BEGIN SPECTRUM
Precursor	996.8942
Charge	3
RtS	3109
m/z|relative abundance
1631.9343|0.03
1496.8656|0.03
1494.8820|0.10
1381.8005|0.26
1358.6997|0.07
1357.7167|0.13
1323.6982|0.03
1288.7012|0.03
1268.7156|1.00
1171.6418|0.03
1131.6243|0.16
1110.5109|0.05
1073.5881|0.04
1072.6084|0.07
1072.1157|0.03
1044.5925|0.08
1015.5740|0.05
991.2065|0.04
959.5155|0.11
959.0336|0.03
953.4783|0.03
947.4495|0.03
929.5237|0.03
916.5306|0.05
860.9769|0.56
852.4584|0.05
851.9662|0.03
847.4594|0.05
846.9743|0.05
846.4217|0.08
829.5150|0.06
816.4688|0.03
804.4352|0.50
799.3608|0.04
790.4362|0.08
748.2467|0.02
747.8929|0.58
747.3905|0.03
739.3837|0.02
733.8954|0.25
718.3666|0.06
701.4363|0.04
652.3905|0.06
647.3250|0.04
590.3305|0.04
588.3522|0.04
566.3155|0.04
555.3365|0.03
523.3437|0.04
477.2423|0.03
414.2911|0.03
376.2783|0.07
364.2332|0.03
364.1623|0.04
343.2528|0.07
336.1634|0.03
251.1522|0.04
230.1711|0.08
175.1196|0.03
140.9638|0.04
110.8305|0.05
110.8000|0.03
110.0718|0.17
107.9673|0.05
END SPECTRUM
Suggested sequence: [+229.1629]-IASSLQSQSPEHLLPVLIQAAQLC[+57.0215]R 0.99
Modifications: a TMT 6/10/11-plex tag on the N-terminus and carbamidomethylation on C24
Molecular formula: C128[13C]4H223N36[15N]O39S
Intensity explained: 79%
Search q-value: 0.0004
Precursor neutral mass: 2987.661 Da
Residues whose order the peaks leave open: Q6-S7, P10-E11, A21-C24
Peak identities: 110.0718 Imm-H; 175.1196 y1; 230.1711 tag ion; 251.1522 internal HL; 343.2528 b1; 364.1623 internal PEH; 364.2332 internal HLL; 414.2911 b2; 477.2423 internal PEHL; 588.3522 b4; 590.3305 internal PEHLL; 647.3250 y5; 701.4363 b5; 718.3666 y6; 739.3837 b12-17(2+); 747.8929 b12(2+); 804.4352 b13(2+); 816.4688 y14(2+); 846.4217 y7; 851.9662 b14-18(2+); 852.4584 b14-17(2+); 860.9769 b14(2+); 916.5306 b7; 929.5237 y16(2+); 959.0336 b16(2+); 959.5155 y8; 991.2065 precursor-17(3+); 1015.5740 b17(2+); 1044.5925 b8; 1072.1157 b18(2+); 1072.6084 y9; 1131.6243 b9; 1171.6418 y10; 1268.7156 y11; 1323.6982 y24(2+); 1357.7167 b11; 1381.8005 y12; 1494.8820 y13; 1631.9343 y14

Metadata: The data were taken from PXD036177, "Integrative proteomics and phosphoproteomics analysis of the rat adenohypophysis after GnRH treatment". The specimen is from Rattus norvegicus. The digestion used trypsin. Instrument and fragmentation method: Q Exactive HF, HCD.